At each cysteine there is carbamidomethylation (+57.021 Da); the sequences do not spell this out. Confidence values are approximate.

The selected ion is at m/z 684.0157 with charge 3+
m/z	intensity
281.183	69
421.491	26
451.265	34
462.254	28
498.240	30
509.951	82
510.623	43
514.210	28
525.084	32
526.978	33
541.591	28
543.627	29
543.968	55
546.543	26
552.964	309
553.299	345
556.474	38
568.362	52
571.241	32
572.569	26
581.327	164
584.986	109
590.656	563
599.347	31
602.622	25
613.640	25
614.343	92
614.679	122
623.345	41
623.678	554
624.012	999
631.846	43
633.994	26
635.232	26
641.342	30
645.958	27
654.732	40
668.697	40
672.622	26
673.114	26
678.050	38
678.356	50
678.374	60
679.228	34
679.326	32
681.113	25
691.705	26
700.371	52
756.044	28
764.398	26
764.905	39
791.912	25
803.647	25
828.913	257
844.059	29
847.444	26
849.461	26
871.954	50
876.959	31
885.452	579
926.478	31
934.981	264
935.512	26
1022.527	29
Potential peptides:
* TFRENAKAKTDHGAEIVY (good)
Mods: none; Formula: C90H140N26O29; Mass error: -1.3 ppm; From protein: Microtubule-associated protein tau (MAPT, P10636); Taxon: Homo sapiens; Order not shown by the fragments: T1-K7, A8-D11, G13-A14
Peak labels:
847.444 → b(7)
631.846 → b(11)++
700.371 → b(12)++
764.398 → b(14)++
828.913 → b(15)++
885.452 → b(16)++
934.981 → b(17)++
876.959 → b(16)-NH3++
926.478 → b(17)-NH3++
678.356 → p-NH3+++
764.905 → b(14)++ isotope

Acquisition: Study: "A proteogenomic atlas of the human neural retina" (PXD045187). Origin (species): Homo sapiens. Retina homogenised, reduced/alkylated, in-solution digestion with trypsin, chymotrypsin or LysC+AspN; Evosep One C18 (30 samples/day), timsTOF Pro 2, positive mode dda-PASEF. The sample: material: neural retina; clinical group: healthy (no visual impairment). The sample was digested using chymotrypsin. Tandem mass spectra were obtained on timsTOF Pro 2.